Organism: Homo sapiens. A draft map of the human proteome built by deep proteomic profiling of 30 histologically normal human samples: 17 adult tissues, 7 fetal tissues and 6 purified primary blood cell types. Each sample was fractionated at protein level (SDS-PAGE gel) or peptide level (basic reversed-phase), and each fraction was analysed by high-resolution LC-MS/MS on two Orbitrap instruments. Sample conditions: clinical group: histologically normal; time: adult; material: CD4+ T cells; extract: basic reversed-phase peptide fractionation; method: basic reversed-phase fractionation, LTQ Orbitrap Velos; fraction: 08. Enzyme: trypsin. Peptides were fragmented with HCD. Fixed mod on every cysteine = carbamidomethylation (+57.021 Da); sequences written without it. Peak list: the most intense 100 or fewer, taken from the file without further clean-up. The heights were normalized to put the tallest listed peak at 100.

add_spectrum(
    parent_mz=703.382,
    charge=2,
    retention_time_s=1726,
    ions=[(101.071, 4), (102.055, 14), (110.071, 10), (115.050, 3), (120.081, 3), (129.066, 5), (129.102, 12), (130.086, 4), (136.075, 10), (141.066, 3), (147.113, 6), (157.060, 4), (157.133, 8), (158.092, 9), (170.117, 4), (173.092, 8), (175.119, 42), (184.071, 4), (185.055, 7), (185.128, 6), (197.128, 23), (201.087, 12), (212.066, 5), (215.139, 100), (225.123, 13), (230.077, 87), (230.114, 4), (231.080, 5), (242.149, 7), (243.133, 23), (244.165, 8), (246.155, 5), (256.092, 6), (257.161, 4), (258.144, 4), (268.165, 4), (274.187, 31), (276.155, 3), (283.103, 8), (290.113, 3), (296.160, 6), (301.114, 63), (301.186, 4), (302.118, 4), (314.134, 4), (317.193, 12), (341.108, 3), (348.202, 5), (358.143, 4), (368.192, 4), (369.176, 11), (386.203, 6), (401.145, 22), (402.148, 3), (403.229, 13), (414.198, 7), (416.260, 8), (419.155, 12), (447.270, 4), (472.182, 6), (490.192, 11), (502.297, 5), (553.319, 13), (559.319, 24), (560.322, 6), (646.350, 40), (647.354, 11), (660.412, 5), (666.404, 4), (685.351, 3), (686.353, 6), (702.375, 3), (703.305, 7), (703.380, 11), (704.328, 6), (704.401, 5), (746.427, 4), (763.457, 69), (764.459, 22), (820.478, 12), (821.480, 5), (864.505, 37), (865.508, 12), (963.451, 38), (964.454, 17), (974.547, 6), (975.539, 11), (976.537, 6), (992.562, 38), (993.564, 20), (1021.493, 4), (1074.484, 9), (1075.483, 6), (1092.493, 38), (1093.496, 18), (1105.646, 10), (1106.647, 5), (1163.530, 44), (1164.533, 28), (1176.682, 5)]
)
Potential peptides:
1. NN(+0.98)ALQTPLHVAAR - good
2. N(+0.98)NALQTPLHVAAR - speculative
Monoisotopic mass: 1404.7474 Da; Share of listed intensity explained: 43%; Protein match: Serine/threonine-protein phosphatase 6 regulatory ankyrin repeat subunit B (ANKRD44, Q8N8A2); Measured neutral mass: 1404.749 Da
Peak identities for the first candidate:
230.077	b2
763.457	y7
301.114	b3
175.119	y1
992.562	y9
864.505	y8
764.459	y7 M+1
993.564	y9 M+1
553.319	y5
865.508	y8 M+1
317.193	y3
703.380	parent²⁺
975.539	y9-NH3
110.071	imm. H
1105.646	y10
158.092	y1-NH3
283.103	b3-H2O
416.260	y4
157.133	internal AL-CO
242.149	internal LQ
414.198	b4
974.547	y9-H2O
185.128	internal AL
976.537	y9-NH3 M+1
386.203	a4
1106.647	y10 M+1
348.202	internal PLH
1176.682	y11
231.080	b2 M+1
212.066	b2-H2O
246.155	y2
666.404	y6
302.118	b3 M+1
447.270	internal PLHV
101.071	imm. Q
746.427	y7-NH3
230.114	internal QT